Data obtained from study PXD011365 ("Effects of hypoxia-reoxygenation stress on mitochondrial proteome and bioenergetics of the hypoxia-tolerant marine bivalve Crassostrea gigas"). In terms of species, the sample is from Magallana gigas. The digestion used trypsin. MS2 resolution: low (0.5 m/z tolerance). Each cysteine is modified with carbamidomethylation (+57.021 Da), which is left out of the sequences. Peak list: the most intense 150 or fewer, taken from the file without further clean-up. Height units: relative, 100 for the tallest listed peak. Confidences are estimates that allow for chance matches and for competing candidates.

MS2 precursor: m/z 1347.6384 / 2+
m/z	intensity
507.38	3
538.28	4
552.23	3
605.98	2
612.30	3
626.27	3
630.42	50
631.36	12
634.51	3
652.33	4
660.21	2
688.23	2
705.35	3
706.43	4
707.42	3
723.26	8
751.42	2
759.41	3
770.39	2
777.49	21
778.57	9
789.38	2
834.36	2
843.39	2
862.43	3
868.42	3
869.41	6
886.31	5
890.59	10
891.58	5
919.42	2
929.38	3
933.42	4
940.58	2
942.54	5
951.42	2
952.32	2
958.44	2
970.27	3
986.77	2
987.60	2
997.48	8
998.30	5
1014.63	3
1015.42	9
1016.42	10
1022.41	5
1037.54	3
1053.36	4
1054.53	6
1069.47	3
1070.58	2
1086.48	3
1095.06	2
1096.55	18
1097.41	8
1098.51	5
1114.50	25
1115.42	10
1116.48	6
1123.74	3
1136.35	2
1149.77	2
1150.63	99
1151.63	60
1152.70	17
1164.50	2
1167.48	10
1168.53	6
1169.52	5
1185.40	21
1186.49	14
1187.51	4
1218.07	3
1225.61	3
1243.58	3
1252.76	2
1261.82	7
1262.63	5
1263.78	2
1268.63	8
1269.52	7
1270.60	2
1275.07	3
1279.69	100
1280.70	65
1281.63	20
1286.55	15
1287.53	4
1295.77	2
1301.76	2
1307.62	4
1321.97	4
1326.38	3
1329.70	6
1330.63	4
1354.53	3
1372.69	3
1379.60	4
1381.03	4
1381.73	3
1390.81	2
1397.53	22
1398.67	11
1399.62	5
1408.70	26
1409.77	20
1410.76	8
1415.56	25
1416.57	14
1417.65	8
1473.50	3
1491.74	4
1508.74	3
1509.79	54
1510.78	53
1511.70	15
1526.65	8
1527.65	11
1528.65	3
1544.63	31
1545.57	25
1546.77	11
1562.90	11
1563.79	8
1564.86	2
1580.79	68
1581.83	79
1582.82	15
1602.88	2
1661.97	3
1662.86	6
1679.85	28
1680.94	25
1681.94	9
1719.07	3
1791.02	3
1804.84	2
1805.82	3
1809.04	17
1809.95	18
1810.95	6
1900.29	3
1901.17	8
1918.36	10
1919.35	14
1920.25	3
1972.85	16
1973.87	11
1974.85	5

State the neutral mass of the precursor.
2693.262 Da, from (m/z − 1.00728) × 2.

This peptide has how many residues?
24 residues in total.

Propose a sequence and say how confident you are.
#1 GDGQMYAYEVATEEPYLFPLATTK	almost certain, 99%

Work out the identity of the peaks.
630.42 -> y6+; 631.36 -> y6+ isotope; 652.33 -> b6+; 723.26 -> b7+; 759.41 -> y7-H2O+; 777.49 -> y7+; 778.57 -> y7+ isotope; 868.42 -> b8-H2O+; 869.41 -> b8-NH3+; 886.31 -> b8+; 890.59 -> y8+; 891.58 -> y8+ isotope; 997.48 -> b9-H2O+; 1015.42 -> b9+; 1086.48 -> a10+; 1096.55 -> b10-H2O+; 1114.50 -> b10+; 1115.42 -> b10+ isotope; 1150.63 -> y10+; 1151.63 -> y10+ isotope; 1167.48 -> b11-H2O+; 1185.40 -> b11+; 1186.49 -> b11+ isotope; 1279.69 -> y11+; 1280.70 -> y11+ isotope; 1286.55 -> b12+; 1287.53 -> b12+ isotope; 1390.81 -> y12-H2O+; 1397.53 -> b13-H2O+; 1398.67 -> b13-H2O+ isotope; 1408.70 -> y12+; 1409.77 -> y12+ isotope; 1415.56 -> b13+; 1416.57 -> b13+ isotope; 1491.74 -> y13-H2O+; 1509.79 -> y13+; 1510.78 -> y13+ isotope; 1526.65 -> b14-H2O+; 1527.65 -> b14-NH3+; 1528.65 -> b14-NH3+ isotope; 1544.63 -> b14+; 1545.57 -> b14+ isotope; 1562.90 -> y14-H2O+; 1580.79 -> y14+; 1581.83 -> y14+ isotope; 1661.97 -> y15-H2O+; 1662.86 -> y15-NH3+; 1679.85 -> y15+; 1680.94 -> y15+ isotope; 1791.02 -> y16-H2O+; 1804.84 -> b16+; 1805.82 -> b16+ isotope; 1809.04 -> y16+; 1809.95 -> y16+ isotope

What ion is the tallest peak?
Peak m/z 1279.69 -> y11+: the last 11 residues (EPYLFPLATTK), charge 1+.

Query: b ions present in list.
b6, b7, b8, b9, b10, b11, b12, b13, b14 and b16.